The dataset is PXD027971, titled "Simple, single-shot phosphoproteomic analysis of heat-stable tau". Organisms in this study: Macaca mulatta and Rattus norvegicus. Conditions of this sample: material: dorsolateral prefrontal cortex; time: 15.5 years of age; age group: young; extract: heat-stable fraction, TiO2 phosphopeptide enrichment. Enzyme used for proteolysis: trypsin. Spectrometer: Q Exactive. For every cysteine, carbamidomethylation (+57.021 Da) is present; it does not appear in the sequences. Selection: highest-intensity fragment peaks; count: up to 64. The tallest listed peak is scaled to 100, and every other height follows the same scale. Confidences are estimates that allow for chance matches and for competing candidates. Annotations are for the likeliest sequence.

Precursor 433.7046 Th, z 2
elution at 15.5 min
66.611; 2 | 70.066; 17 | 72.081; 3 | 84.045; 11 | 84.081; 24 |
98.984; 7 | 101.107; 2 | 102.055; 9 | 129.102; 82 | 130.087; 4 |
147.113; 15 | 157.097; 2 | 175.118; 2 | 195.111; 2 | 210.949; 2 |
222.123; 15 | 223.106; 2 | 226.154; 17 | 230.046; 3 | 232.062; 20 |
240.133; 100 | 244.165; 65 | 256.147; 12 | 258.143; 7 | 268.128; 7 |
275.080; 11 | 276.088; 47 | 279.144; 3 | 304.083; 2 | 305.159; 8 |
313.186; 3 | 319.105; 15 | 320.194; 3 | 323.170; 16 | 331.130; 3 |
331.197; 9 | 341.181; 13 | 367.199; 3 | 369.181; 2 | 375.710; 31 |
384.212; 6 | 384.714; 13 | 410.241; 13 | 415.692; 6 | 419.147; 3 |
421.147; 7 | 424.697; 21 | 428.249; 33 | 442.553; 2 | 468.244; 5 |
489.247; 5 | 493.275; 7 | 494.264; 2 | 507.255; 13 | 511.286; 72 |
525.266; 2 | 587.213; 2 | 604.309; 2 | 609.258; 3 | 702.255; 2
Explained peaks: 147.11 (y1+ +K), 244.17 (y2+ +P), 331.20 (y3+ +S), 428.25 (y4+ +P), 609.26 (y5+ +T[Phospho]), 369.18 (y6++ +K), 258.14 (b2+ +EK), 129.10 (y1-H2O+), 130.09 (y1-NH3+), 226.15 (y2-H2O+), 313.19 (y3-H2O+), 410.24 (y4-H2O+), 511.29 (y5-H3PO4+), 256.15 (y5-H3PO4++), 320.19 (y6-H3PO4++), 240.13 (b2-H2O+), 341.18 (b3-H3PO4+), 421.15 (b3-H2O+), 525.27 (b5-H3PO4+), 102.06 (a1+), 384.71 (prec-H3PO4++), 424.70 (prec-H2O++), 70.07 (imm(P)), 84.05 (imm(E-H2O)), 84.08 (imm(K-NH3)), 101.11 (imm(K))
Best candidate: EKT[Phospho]PSPK, 0.99
Modifications: phosphorylation on T3
Molecular formula: C34H60N9O15P
Theoretical neutral mass: 865.3946 Da
Bonds covered: 6 of 6
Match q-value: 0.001